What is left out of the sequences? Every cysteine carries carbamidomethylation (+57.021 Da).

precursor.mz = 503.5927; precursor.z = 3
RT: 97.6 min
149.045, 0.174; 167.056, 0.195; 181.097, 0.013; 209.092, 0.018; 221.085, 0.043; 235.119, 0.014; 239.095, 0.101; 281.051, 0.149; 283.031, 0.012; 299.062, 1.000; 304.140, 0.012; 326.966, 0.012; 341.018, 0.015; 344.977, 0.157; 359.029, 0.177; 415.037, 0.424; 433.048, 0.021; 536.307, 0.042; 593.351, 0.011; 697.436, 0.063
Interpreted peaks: y6 (697.436); y10-H3PO4²⁺ (536.307); b2-H2O (209.092)
Candidate: EPLAS[+79.9663]PHPAQLLR
Probability correct: 60%
Runners-up: none close
Measured neutral mass: 1507.756 Da

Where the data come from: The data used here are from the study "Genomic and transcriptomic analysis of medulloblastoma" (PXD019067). Species of origin: Mus musculus. The sample: material: cerebellar neural progenitor cells (primary culture); extract: phosphopeptides. Peptides were generated by digestion with trypsin. The measurements were made on LTQ Orbitrap Elite.